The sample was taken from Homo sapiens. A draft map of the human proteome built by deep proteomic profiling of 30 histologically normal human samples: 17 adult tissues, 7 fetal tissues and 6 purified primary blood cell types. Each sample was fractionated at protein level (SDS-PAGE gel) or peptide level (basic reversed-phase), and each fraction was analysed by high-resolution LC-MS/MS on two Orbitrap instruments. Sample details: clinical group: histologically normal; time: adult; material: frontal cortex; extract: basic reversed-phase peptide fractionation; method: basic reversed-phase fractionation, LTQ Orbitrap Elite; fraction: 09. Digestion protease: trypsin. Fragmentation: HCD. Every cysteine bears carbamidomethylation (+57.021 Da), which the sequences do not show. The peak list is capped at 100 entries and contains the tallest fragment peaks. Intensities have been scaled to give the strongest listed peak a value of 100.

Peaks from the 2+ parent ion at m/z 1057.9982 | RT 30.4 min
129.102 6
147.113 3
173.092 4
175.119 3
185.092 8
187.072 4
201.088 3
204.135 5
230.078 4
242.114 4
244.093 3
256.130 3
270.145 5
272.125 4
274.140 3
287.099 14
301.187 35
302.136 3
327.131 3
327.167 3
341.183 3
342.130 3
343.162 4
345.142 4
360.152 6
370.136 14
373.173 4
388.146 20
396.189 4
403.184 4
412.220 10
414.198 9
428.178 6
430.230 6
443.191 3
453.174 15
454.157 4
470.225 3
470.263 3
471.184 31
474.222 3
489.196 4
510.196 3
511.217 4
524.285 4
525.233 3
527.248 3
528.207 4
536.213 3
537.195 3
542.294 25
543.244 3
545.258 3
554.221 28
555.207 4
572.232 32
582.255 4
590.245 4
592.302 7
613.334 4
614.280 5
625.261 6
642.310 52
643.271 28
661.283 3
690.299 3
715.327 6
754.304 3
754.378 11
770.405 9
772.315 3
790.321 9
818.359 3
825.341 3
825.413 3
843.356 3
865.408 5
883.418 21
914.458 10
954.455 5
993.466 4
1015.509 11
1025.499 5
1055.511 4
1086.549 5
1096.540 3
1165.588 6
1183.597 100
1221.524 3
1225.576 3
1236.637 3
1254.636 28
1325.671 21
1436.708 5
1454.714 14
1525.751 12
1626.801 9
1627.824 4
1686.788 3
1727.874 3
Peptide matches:
1) [Carbamyl]-GEGTTTAEAAPATGSKPDEPGK - secure
Backbone bonds with an ion: 19 of 21
From protein: Neuromodulin (GAP43, P17677)
Position in protein: 82-103
Order not fixed by the main ion series: G1-E2, G14-S15
Peak annotations: 129.102 [y1-H2O]; 147.113 [y1]; 173.092 [int TA]; 187.072 [int EG]; 201.088 [int AE]; 204.135 [y2]; 230.078 [b2]; 256.130 [int TTA-H2O]; 270.145 [int PAT]; 272.125 [int AEA]; 274.140 [int TTA]; 287.099 [b3]; 301.187 [y3]; 302.136 [int TAE]; 327.167 [int PATG]; 341.183 [int KPD]; 342.130 [int PDE]; 343.162 [int AEAA]; 360.152 [a4]; 370.136 [b4-H2O]; 373.173 [int TAEA]; 388.146 [b4]; 403.184 [int TTAE]; 412.220 [y4-H2O]; 414.198 [int PATGS]; 430.230 [y4]; 470.225 [int KPDE]; 471.184 [b5-H2O]; 489.196 [b5]; 527.248 [y5-H2O]; 542.294 [int PATGSK]; 545.258 [y5]; 572.232 [b6-H2O]; 590.245 [b6]; 592.302 [y12++]; 642.310 [y6]; 643.271 [b7-H2O]; 661.283 [b7]; 754.378 [y16-H2O++]; 770.405 [y7]; 772.315 [b8-H2O]; 790.321 [b8]; 843.356 [b9-H2O]; 914.458 [y9]; 1015.509 [y10]; 1086.549 [y11]; 1165.588 [y12-H2O]; 1183.597 [y12]; 1254.636 [y13]; 1325.671 [y14]; 1436.708 [y15-H2O]; 1454.714 [y15]; 1525.751 [y16]; 1626.801 [y17]